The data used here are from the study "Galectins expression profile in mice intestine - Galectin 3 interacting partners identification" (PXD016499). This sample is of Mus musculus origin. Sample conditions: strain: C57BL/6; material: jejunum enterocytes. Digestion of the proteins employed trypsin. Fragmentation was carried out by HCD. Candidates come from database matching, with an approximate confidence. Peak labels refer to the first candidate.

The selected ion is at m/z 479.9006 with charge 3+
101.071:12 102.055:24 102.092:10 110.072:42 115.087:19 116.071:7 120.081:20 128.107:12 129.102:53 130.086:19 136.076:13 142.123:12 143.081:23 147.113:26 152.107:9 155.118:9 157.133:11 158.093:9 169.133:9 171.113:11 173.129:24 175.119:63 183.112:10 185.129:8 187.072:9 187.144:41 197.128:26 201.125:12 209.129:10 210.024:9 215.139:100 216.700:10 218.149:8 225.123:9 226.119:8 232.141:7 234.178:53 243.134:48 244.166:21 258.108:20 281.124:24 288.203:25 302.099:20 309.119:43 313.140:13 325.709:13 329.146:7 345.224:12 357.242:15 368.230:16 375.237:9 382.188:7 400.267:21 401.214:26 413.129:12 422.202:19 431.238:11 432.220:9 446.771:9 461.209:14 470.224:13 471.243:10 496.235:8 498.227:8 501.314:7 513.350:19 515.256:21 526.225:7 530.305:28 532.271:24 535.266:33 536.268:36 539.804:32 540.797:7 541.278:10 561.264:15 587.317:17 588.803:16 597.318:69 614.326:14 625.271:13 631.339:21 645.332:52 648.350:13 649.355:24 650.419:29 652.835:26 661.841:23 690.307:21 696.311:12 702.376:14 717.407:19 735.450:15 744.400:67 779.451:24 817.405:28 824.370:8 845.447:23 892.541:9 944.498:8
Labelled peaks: 175.119 y1; 401.214 y3; 515.256 y4; 614.326 y5; 382.188 b3; 496.235 b4; 625.271 b5; 313.140 b5++; 696.311 b6; 824.370 b7; 158.093 y1-NH3; 498.227 y4-NH3; 101.071 imm Q; 102.055 imm E; 110.072 imm H; 120.081 imm F
Best hit: [+26.0157]-AFHNEAQVNPER
Est. probability: 35%
Other contenders: none of these (prob. 65%)
Neutral mass: 1436.680 Da